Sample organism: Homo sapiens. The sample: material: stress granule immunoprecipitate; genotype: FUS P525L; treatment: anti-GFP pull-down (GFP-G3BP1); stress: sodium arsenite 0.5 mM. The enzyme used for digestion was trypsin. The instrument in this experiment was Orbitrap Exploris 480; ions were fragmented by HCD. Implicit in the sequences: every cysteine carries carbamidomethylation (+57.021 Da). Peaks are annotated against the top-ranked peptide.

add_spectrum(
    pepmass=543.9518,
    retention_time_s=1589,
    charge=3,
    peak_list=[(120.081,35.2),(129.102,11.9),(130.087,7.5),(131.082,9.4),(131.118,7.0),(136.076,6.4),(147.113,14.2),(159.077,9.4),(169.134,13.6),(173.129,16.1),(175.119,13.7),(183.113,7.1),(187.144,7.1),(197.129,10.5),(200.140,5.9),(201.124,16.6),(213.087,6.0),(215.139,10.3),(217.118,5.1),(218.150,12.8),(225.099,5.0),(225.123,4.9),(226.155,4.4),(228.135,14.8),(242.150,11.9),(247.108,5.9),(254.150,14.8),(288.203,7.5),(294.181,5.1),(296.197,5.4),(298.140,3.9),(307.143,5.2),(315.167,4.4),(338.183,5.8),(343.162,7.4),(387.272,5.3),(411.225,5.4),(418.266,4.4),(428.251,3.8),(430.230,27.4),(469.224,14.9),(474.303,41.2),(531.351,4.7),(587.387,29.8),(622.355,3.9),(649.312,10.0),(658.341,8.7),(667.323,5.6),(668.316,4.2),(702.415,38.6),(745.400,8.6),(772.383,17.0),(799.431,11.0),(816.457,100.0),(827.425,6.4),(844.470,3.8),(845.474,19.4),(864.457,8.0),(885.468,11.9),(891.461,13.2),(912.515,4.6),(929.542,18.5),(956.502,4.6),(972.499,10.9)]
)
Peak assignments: 147.113 = y1 +K | 294.181 = y2 +F | 197.129 = y3^2 +V | 622.355 = y5 +TQ | 864.457 = y7 +NQ | 225.099 = b2 +HS | 338.183 = b3 +L | 469.224 = b4 +M | 667.323 = b6 +PT | 129.102 = y1-H2O | 130.087 = y1-NH3 | 649.312 = b6-H2O | 120.081 = Imm-F
Plausible peptides:
1) HSLMPTVNQTQVFK: 98%
Formula: C72H116N20O21S
Error: -0.5 ppm
Explained intensity: 18%
Bonds covered: 9 of 13
Order not fixed by the main ion series: H1-S2, P5-T6, N8-Q9, T10-Q11